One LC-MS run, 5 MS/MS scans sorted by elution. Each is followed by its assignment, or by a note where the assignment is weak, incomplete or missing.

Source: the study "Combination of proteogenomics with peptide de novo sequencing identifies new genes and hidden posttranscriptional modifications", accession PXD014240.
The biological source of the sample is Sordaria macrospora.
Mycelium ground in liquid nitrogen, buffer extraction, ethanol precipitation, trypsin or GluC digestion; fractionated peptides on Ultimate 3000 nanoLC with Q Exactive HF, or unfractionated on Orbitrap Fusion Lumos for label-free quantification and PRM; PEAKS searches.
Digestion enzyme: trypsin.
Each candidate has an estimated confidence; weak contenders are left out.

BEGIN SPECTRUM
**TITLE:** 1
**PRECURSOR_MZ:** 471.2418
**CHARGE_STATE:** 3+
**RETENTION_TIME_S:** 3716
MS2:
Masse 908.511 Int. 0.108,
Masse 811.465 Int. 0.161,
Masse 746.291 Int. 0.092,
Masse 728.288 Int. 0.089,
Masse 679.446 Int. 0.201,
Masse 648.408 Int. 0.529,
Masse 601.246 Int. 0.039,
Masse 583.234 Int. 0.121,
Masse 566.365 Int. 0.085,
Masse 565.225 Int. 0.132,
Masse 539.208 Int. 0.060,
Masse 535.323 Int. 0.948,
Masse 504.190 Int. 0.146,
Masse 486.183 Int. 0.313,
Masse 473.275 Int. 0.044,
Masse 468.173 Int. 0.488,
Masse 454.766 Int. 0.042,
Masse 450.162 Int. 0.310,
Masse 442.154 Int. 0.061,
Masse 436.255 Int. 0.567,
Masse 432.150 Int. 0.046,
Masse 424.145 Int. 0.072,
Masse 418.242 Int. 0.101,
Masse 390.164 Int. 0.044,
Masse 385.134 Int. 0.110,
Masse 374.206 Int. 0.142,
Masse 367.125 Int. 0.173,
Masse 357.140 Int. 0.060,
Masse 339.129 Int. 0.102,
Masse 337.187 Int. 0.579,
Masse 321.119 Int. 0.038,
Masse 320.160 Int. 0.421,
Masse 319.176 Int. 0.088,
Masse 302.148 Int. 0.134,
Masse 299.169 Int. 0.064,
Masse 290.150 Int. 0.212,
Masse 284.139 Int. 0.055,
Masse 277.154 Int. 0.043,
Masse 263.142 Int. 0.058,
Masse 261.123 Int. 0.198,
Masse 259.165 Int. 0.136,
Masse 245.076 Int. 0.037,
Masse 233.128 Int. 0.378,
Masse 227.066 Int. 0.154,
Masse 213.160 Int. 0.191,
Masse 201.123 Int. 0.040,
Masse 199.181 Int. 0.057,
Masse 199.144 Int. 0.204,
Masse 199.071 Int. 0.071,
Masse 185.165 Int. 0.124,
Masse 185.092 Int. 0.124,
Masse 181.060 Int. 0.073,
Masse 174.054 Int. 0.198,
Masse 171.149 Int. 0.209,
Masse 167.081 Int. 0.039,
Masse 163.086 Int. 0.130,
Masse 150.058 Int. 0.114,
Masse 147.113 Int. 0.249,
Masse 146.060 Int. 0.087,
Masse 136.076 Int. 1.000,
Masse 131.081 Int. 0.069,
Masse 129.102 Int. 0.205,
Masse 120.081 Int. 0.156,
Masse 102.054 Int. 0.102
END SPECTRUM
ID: EDGTTPYIVVW(kyn)K, probability 0.90
Mods: oxidation to kynurenine on W11 | Backbone bonds with an ion: 8 of 11 | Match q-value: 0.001
Annotation: a1 102.054 | y1-H2O 129.102 | imm. Y 136.076 | y1 147.113 | internal VV-CO 171.149 | internal IV-CO 185.165 | internal VV 199.144 | internal IV 213.160 | b2-H2O 227.066 | internal PY-CO 233.128 | b2 245.076 | internal PY 261.123 | internal YI 277.154 | internal VW(kyn) 290.150 | y2-H2O 319.176 | y2-NH3 320.160 | y2 337.187 | internal PYI 374.206 | b4-H2O 385.134 | y3-H2O 418.242 | y3 436.255 | y7²⁺ 454.766 | internal PYIV 473.275 | b5-H2O 486.183 | b5 504.190 | y4 535.323 | b6-H2O 583.234 | b6 601.246 | y5 648.408 | b7-H2O 746.291 | y6 811.465

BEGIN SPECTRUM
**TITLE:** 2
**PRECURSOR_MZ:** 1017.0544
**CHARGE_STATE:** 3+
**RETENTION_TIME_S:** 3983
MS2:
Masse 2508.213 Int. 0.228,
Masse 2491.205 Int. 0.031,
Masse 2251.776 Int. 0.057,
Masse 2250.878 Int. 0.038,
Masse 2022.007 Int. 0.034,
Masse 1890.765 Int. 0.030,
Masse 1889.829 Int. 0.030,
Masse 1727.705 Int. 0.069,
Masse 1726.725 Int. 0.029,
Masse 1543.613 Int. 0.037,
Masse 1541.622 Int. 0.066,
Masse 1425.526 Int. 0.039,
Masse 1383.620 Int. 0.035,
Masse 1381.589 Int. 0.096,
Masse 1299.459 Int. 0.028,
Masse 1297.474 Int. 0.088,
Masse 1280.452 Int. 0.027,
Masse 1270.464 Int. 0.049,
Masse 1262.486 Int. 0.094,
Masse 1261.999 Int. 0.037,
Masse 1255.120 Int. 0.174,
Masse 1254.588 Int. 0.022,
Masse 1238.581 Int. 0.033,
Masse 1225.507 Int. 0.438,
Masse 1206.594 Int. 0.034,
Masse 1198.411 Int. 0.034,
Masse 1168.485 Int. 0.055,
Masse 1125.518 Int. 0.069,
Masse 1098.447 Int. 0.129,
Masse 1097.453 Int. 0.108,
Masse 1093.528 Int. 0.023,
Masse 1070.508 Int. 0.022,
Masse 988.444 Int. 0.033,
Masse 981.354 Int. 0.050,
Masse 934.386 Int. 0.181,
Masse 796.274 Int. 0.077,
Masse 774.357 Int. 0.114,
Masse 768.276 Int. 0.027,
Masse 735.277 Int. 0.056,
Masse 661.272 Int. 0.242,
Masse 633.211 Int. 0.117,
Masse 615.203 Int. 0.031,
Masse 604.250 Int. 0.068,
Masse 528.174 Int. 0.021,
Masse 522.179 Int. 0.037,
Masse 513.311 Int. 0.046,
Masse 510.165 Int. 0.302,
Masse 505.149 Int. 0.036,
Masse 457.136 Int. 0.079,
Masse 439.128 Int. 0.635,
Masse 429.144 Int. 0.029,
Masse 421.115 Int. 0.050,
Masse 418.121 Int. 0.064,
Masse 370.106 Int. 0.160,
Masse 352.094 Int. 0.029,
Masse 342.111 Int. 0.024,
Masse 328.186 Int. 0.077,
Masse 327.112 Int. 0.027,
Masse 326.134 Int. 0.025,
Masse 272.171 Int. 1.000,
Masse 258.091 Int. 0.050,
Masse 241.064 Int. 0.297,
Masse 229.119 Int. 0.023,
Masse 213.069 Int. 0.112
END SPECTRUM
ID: C(pyrocam)PESAPC(cam)C(cam)SQYGQC(cam)GVGAYC(cam)LGGC(cam)DPR, probability 0.75
Annotation: a2 213.069 | b2 241.064 | internal PC(cam) 258.091 | y2 272.171 | a3 342.111 | b3-H2O 352.094 | b3 370.106 | internal PC(cam)C(cam) 418.121 | a4 429.144 | b4-H2O 439.128 | b4 457.136 | internal PC(cam)C(cam)S 505.149 | b5-H2O 510.165 | b5 528.174 | y5 604.250 | internal PC(cam)C(cam)SQ 633.211 | y6 661.272 | y7 774.357 | internal PC(cam)C(cam)SQY 796.274 | y8 934.386 | y9 1097.453 | y10 1168.485 | y11 1225.507 | y13 1381.589 | y14 1541.622

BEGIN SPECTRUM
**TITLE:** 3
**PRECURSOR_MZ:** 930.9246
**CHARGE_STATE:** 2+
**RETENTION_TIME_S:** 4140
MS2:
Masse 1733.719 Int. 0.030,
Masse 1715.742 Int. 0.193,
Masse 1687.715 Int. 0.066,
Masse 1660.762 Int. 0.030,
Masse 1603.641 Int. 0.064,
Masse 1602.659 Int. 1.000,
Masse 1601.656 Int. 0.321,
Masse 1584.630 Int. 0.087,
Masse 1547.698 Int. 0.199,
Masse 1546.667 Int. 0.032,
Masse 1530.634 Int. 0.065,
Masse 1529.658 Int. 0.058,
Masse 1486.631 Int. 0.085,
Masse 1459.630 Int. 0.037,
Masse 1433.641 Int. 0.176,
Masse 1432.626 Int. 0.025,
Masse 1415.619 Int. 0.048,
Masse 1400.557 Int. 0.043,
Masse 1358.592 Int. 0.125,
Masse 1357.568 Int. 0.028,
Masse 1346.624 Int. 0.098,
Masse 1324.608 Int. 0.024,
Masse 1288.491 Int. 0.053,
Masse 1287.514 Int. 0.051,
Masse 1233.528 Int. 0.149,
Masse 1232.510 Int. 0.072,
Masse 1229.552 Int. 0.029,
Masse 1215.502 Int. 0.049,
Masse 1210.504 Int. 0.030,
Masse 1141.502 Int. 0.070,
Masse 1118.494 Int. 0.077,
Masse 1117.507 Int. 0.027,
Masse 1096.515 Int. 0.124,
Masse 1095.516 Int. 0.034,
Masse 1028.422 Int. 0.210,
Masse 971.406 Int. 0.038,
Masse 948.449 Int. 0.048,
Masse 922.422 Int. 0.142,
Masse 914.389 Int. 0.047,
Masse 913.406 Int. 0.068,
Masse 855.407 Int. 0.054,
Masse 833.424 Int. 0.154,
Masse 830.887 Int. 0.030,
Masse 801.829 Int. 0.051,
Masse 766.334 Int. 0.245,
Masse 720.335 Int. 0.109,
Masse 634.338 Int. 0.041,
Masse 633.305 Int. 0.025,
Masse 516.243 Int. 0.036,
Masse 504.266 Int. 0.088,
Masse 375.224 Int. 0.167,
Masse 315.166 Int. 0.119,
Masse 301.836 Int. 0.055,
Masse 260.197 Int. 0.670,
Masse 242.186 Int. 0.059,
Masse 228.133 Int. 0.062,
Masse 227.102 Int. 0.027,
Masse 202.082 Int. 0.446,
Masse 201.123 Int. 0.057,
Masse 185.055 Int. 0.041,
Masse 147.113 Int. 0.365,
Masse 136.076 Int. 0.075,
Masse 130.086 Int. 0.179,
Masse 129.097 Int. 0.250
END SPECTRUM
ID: SNLNSLDFDLSEEDLK, carrying a sodium ion in place of a proton (+21.982 Da) at an undetermined site, probability 0.90
Annotation: y1-NH3 130.086 | y1 147.113 | b2-NH3 185.055 | internal SL 201.123 | b2 202.082 | internal NL 228.133 | y2-H2O 242.186 | y2 260.197 | b3 315.166 | y3 375.224 | y4 504.266 | b5 516.243 | y5 633.305 | y6 720.335 | b7 766.334 | y7 833.424 | b8 913.406 | prec-NH3²⁺ 922.422 | y8 948.449 | b9 1028.422 | y9 1095.516 | b10 1141.502 | y10-NH3 1215.502 | y10 1232.510 | b12 1357.568 | y12-NH3 1415.619 | y12 1432.626 | b13 1486.631 | y13-NH3 1529.658 | y13 1546.667 | b14-NH3 1584.630 | b14 1601.656

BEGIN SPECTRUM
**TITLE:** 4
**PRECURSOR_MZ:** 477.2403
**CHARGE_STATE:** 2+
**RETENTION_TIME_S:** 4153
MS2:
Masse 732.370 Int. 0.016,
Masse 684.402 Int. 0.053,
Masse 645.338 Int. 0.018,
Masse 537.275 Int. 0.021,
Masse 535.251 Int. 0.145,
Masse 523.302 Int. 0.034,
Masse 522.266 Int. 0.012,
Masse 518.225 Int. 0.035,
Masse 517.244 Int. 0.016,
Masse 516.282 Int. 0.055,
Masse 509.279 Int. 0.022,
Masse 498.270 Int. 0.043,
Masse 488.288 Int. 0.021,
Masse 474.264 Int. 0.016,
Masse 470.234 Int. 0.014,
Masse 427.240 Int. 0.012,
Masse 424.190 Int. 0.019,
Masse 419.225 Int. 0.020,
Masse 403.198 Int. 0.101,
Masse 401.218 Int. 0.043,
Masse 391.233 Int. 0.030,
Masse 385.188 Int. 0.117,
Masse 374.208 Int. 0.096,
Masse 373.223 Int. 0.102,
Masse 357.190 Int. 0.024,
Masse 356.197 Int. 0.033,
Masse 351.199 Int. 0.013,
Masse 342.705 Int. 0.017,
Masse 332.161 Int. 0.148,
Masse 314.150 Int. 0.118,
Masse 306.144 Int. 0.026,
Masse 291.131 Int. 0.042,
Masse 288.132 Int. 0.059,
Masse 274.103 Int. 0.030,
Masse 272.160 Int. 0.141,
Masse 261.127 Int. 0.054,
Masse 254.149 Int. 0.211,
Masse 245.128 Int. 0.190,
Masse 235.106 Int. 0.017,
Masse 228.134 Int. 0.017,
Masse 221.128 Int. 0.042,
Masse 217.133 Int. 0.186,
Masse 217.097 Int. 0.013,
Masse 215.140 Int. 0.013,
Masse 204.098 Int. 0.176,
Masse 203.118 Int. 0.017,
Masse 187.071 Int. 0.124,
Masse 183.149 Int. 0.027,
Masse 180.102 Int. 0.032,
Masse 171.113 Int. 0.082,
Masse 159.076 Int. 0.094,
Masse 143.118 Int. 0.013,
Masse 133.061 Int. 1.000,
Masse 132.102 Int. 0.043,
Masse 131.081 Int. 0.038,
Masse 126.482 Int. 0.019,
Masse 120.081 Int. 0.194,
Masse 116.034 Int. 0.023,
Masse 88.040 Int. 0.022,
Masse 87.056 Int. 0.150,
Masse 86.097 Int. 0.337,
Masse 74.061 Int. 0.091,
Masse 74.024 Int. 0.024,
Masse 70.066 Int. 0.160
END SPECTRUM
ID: IGTFPFSAN, probability 0.99
Mods: none | Backbone bonds with an ion: 7 of 8 | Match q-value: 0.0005
Annotation: imm. P 70.066 | imm. T 74.061 | imm. L/I 86.097 | imm. N 87.056 | y1-NH3 116.034 | imm. F 120.081 | internal GT-CO 131.081 | y1 133.061 | a2 143.118 | internal GT 159.076 | b2 171.113 | y2-NH3 187.071 | y2 204.098 | internal FS-H2O 217.097 | internal FP-CO 217.133 | internal FS 235.106 | internal FP 245.128 | b3-H2O 254.149 | b3 272.160 | y3-NH3 274.103 | internal GTF-H2O 288.132 | y3 291.131 | internal GTF 306.144 | internal PFS-H2O 314.150 | internal PFS 332.161 | a4 391.233 | b4-H2O 401.218 | internal GTFP 403.198 | b4 419.225 | a5 488.288 | b5-H2O 498.270 | b5 516.282 | y5-H2O 517.244 | y5-NH3 518.225 | y5 535.251 | b6-H2O 645.338 | b7-H2O 732.370

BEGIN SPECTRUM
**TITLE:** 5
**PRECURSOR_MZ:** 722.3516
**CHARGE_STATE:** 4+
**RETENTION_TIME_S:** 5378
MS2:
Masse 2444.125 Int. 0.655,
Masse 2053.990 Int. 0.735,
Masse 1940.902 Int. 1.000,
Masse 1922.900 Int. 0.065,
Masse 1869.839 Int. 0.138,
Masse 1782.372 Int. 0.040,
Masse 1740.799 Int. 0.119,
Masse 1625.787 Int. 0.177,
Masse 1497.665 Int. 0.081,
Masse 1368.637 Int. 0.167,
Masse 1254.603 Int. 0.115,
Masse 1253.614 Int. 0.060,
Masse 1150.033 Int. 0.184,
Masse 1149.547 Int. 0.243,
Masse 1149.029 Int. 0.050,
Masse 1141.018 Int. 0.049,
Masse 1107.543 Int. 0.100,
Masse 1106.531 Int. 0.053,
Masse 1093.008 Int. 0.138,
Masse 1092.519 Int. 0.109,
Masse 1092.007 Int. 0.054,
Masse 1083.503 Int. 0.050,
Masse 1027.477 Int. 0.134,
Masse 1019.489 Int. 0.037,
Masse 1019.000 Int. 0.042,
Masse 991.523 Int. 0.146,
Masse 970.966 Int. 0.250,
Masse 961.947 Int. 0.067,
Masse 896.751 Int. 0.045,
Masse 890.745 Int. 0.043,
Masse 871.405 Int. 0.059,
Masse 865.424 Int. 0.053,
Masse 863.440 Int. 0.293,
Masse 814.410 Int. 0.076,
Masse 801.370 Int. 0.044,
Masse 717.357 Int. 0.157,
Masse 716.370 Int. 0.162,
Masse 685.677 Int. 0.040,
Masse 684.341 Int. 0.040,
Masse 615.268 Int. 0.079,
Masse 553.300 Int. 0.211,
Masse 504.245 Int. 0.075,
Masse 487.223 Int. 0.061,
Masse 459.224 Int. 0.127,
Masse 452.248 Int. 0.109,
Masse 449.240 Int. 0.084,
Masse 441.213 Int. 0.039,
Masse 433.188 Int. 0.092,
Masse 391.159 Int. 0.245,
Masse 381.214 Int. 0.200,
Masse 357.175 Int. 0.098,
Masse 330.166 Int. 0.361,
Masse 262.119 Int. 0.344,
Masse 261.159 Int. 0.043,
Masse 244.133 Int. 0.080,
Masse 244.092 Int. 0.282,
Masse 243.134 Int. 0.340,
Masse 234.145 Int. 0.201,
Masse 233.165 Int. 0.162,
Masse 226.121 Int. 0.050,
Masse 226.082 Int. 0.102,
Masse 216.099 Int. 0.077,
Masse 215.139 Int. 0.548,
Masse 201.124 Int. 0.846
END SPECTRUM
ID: SLELFNEIAEDKEN(deam)FDKFYTAFSK, probability 0.90
Mods: deamidation on N14 | Backbone bonds with an ion: 21 of 23 | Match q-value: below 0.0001
Annotation: b2 201.124 | internal LE-CO 215.139 | internal NE-CO 216.099 | internal NE-H2O 226.082 | internal LF-CO 233.165 | y2 234.145 | internal LE 243.134 | internal NE 244.092 | internal LF 261.159 | internal FN 262.119 | b3 330.166 | internal NEI 357.175 | y3 381.214 | internal FNE 391.159 | y4 452.248 | internal ELFN 504.245 | y5 553.300 | y6 716.370 | y7 863.440 | y16-H2O²⁺ 961.947 | y16²⁺ 970.966 | y8 991.523 | y17²⁺ 1027.477 | y18-NH3²⁺ 1083.503 | y18²⁺ 1092.007 | y9 1106.531 | y19²⁺ 1149.029 | y10 1253.614 | y11 1368.637 | y12 1497.665 | y13 1625.787 | y14 1740.799 | y15 1869.839 | y16-H2O 1922.900 | y16 1940.902 | y17 2053.990 | y20 2444.125